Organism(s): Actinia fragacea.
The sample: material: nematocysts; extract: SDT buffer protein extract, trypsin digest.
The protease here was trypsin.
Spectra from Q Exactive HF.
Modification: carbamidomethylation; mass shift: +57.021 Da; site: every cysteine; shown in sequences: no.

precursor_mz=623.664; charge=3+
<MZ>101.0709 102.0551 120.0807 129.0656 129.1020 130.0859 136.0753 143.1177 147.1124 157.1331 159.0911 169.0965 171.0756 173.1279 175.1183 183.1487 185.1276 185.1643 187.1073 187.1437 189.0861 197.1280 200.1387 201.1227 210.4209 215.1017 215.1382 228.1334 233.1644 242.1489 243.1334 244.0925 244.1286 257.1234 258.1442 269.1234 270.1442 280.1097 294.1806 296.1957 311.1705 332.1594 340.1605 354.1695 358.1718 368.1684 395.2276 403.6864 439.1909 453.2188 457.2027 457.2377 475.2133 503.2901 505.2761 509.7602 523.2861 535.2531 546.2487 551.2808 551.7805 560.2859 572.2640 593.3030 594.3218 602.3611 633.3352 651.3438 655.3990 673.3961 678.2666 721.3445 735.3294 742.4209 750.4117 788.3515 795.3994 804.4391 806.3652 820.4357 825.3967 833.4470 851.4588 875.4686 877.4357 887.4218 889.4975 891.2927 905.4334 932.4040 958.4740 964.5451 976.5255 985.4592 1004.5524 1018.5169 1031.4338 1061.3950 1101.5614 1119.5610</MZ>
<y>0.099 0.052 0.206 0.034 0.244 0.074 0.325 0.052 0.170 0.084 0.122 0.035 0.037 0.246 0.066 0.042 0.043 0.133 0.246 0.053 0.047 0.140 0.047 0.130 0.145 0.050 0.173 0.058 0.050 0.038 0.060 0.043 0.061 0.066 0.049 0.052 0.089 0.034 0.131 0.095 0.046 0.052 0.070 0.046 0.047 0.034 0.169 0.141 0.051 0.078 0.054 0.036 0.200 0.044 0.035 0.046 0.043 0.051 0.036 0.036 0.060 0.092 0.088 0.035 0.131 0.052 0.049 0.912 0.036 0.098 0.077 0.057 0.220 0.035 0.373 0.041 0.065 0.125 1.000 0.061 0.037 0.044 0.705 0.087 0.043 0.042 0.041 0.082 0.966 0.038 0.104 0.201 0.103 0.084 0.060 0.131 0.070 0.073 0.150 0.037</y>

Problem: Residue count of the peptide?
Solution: Length: 18 residues.

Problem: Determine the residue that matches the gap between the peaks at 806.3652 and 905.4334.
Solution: Here the gap is 99.0682, a match for valine (V) with its residue mass of 99.0684.

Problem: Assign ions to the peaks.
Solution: y1 +K (147.1124), y2 +F (294.1806), y3 +T (395.2276), y4 +Q (523.2861), y5 +A (594.3218), y6 +G (651.3438), y7 +V (750.4117), y8 +T (851.4588), y9 +I (964.5451), b5 (475.2133), b6 +P (572.2640), b7 +Y (735.3294), b7++ (368.1684), b8 +A (806.3652), b8++ (403.6864), b9 +V (905.4334), b9++ (453.2188), b10 +I (1018.5169), b10++ (509.7602), b11 +T (1119.5610), b11++ (560.2859), y1-H2O (129.1020), y1-NH3 (130.0859), y4-H2O (505.2761), y6-H2O (633.3352), y8-H2O (833.4470), b2-NH3 (169.0965), b5-H2O (457.2027), b8-H2O (788.3515), b9-H2O (887.4218), b11-H2O (1101.5614), b11-H2O++ (551.2808), a9 (877.4357), int. GA (129.0656), int. TV-CO (173.1279), int. IT-CO (187.1437), int. IT-H2O (197.1280), int. TV (201.1227), int. IT (215.1382), int. VGA (228.1334), int. GAQ (257.1234), int. TVG (258.1442), int. PYA (332.1594), int. GAQT (358.1718), immonium Q (101.0709), immonium F (120.0807), immonium Y (136.0753)

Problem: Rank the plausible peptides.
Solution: KGSSDPYAVITVGAQTFK [0.99]

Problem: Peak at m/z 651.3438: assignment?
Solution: It is y6 at m/z 651.3438: the last 6 residues (GAQTFK), charge 1+.